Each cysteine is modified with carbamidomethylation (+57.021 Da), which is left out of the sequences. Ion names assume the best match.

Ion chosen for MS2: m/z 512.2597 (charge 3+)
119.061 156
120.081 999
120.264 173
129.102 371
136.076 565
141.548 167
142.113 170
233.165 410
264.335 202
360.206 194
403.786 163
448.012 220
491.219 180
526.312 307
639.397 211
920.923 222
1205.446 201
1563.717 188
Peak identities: 526.31 (y4) | 639.40 (y5 +I) | 491.22 (b4) | 233.17 (a2) | 120.08 (imm(F)) | 136.08 (imm(Y))
Best hit: FIDDQNYIITHR [90%]
Mass error: -0.2 ppm; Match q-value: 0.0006; Organism: Flavobacterium johnsoniae; Stretches of unproven order: F1-D4, Q5-Y7, I9-R12

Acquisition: The sample was prepared from Flavobacterium johnsoniae. Conditions of this sample: strain: CJ1827 (streptomycin-resistant derivative of ATCC 17061); material: cell lysate; medium: Casitone Yeast Extract (CYE); extract: anti-GFP co-immunoprecipitation after DSSO cross-linking. The digestion used trypsin. The peptides were measured on Q Exactive Plus. Multiply charged fragments may be listed at their singly charged m/z, since the data were charge-deconvoluted.